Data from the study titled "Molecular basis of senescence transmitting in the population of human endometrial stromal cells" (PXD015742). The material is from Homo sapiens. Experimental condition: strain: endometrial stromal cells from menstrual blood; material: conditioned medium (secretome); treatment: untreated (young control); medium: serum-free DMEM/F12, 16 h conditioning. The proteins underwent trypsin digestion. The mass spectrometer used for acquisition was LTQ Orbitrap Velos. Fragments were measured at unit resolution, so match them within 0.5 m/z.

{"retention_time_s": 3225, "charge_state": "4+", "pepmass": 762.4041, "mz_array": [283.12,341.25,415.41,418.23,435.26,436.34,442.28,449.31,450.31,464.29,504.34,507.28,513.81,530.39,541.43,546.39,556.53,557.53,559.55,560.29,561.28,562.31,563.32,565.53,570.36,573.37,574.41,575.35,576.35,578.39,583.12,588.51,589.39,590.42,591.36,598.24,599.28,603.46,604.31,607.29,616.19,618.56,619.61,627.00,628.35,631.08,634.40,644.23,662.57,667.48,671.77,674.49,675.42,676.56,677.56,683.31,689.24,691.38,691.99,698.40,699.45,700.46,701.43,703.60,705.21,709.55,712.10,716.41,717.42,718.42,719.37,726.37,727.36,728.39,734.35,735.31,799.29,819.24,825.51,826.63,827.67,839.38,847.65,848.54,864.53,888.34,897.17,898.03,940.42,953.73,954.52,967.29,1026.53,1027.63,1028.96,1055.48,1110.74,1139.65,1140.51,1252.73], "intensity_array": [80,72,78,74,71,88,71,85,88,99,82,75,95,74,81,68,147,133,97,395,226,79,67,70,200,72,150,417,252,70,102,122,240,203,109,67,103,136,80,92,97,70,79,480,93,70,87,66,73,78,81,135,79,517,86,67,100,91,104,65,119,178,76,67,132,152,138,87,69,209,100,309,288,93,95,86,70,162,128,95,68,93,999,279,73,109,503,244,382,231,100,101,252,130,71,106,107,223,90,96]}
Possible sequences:
  KAEGGDHSMINLSVQQVLSLWAHGTVLR, very likely, 90%
Calculated monoisotopic mass: 3045.5818 Da; From protein: Transmembrane protein 170B (TMEM170B, Q5T4T1); Precursor neutral mass: 3045.587 Da; Stretches of unproven order: K1-I10, N11-Q16, S19-R28
Peak identities: b10++ (513.81); y11++ (627.00); y12++ (676.56); b10+ (1026.53); b10+ iso1 (1027.63); y10+ (1139.65); y11+ (1252.73)